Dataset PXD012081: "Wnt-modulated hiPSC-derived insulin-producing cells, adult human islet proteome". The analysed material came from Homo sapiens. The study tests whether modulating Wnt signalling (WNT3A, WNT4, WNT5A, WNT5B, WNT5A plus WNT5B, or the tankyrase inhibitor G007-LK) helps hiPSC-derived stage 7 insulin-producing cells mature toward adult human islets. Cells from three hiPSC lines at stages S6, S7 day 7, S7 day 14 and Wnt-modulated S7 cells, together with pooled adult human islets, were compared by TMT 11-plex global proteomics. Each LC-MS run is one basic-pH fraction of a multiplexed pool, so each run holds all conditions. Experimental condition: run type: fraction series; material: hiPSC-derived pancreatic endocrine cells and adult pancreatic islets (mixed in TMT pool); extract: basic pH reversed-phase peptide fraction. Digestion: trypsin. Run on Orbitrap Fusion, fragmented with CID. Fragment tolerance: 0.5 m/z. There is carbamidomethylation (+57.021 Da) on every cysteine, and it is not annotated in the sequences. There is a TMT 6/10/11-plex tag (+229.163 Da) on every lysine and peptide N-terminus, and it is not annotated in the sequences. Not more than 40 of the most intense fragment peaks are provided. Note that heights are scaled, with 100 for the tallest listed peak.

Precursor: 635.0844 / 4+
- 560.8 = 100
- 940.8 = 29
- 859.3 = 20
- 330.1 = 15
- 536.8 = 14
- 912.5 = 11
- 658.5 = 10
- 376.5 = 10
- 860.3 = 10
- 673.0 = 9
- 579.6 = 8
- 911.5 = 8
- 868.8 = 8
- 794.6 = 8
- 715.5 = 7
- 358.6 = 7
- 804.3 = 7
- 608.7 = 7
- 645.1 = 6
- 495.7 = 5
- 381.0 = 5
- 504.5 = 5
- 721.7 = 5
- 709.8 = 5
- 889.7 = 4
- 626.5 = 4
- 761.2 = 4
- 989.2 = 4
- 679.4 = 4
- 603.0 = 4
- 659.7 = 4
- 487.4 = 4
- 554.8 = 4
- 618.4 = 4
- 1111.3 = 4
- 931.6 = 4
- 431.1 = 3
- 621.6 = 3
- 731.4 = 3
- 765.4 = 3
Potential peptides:
#1 MQEIEEMEKESGPGQK, confident
Molecular formula: C99[13C]12H184N23[15N]3O36S2; Theoretical neutral mass: 2536.3122 Da; Mass error: -1.4 ppm; Intensity explained: 53%
Fragment assignments:
330.1 y4++
376.5 y1+
487.4 y2-NH3+
504.5 y2+
560.8 b7++
618.4 b3+
645.1 y8++
658.5 y4+
715.5 y5+
731.4 b4+
868.8 b10++
940.8 b12++